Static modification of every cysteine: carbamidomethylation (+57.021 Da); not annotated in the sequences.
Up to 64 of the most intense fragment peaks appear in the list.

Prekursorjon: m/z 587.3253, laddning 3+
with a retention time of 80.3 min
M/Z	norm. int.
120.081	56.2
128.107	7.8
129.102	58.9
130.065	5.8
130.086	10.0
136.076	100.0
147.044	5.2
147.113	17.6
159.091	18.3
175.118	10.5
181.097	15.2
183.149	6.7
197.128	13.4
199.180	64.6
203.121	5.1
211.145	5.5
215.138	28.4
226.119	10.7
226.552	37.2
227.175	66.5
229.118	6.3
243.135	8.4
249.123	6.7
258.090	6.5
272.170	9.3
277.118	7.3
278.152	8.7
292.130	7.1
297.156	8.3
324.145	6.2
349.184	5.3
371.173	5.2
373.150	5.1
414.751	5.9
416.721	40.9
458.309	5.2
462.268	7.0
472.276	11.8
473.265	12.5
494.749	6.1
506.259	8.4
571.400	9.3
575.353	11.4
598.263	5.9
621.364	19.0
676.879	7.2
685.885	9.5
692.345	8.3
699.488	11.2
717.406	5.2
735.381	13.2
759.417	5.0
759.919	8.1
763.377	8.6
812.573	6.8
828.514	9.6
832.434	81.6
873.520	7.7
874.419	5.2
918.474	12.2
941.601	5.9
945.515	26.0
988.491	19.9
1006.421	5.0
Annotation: 175.118 (y1 +R) | 458.309 (y4 +IGI) | 571.400 (y5 +I) | 699.488 (y6 +K) | 812.573 (y7 +I) | 621.364 (y11 2+) | 685.885 (y12 2+ +E) | 759.417 (y13 2+ +F) | 243.135 (b2 +EL) | 676.879 (y12-H2O 2+) | 215.138 (a2) | 120.081 (Imm-F) | 759.919 (y13 2+ iso1)
First choice: ELFEADNEIKIIGIR (very high, 99%)
PTMs: none
Molecular formula: C79H130N20O25
Calculated mass: 1758.9516 Da
Cleavages seen: 8 of 14
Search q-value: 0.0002
Protein: UDP-glucose 4-epimerase (Ferpe_0104, H9U9S3)
Organism: Fervidobacterium pennivorans
Precursor neutral mass: 1758.954 Da
Order not fixed by the main ion series: E1-L2, A5-E8, I12-I14

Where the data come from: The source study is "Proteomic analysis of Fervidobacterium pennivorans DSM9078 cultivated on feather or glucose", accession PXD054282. Sample from Fervidobacterium pennivorans DSM 9078. Conditions of this sample: strain: DSM 9078; genome: CP003260. Digestion of the proteins employed trypsin. Instrument for these spectra: Orbitrap Exploris 480.